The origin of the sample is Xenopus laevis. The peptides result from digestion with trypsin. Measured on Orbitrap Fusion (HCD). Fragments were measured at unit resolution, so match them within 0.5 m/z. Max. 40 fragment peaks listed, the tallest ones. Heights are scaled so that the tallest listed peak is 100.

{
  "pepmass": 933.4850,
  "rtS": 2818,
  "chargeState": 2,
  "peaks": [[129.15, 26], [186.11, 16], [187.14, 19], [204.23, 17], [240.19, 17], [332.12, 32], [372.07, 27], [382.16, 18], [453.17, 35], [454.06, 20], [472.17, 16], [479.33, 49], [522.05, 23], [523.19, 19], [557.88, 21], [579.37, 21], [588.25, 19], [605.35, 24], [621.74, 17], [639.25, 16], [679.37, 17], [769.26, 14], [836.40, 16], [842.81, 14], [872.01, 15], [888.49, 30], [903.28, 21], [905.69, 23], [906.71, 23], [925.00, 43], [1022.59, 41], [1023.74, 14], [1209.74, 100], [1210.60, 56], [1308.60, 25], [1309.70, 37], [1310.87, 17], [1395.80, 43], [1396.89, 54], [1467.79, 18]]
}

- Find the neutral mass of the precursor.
  Neutral mass = 2 × (m/z − 1.00728) = 1864.955 Da.

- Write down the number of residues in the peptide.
  A total of 18 residues.

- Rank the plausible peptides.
  EGVNASVSTDVQTVFKGK - 99%

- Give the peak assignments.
  y(2)	204.23
y(3)	332.12
y(4)	479.33
y(6)	679.37
y(8)	906.71
y(11)	1209.74
y(11)^2	605.35
y(12)	1308.60
y(13)	1395.80
b(2)	187.14
y(1)-18	129.15
y(2)-18	186.11
y(8)-18	888.49
b(4)-18	382.16
b(5)-18	453.17
b(7)-18	639.25
a(4)	372.07
y(11) iso1	1210.60